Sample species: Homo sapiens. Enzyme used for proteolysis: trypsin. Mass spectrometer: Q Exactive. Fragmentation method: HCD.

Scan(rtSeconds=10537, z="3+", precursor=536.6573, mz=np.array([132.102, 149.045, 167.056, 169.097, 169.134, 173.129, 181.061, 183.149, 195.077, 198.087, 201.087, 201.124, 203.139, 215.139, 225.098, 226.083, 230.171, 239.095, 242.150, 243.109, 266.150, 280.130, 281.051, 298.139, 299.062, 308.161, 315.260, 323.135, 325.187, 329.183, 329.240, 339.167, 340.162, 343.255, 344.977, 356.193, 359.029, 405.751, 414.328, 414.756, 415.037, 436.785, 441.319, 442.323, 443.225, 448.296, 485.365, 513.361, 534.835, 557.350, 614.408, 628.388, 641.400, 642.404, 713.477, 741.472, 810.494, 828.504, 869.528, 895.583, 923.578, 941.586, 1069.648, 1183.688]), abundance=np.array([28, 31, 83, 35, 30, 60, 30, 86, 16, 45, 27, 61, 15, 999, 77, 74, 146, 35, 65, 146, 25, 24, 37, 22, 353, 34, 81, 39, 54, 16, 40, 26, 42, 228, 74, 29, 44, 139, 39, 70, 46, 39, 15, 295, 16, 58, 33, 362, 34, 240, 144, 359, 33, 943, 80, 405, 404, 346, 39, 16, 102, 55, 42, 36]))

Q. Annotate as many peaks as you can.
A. 215.139 [y2]; 642.404 [b4]; 741.472 [b5]; 810.494 [b6-H2O]; 513.361 [b3]; 828.504 [b6]; 442.323 [b2]; 343.255 [b1]; 243.109 [int QN]; 230.171 [tag ion]; 614.408 [a4]; 923.578 [b7-H2O]; 315.260 [a1]; 713.477 [a5]; 242.150 [int LQ]; 201.124 [int SL]; 173.129 [int SL-CO]; 941.586 [b7]; 325.187 [int NPL]; 1069.648 [b8]; 340.162 [int QNP]; 414.328 [a2]; 1183.688 [b9]; 485.365 [a3]; 356.193 [int LQN]; 201.087 [int AE]; 329.183 [int SLQ]; 443.225 [int SLQN]

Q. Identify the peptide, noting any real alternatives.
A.
1) [TMT6plex]-LVAEVSLQNPLPV [almost certain, 99%]

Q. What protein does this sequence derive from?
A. Protein-glutamine gamma-glutamyltransferase 2 (TGM2, P21980), residues 603 to 615.

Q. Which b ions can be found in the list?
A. b1, b2, b3, b4, b5, b6, b7, b8 and b9.

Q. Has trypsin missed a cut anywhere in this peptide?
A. No missed sites.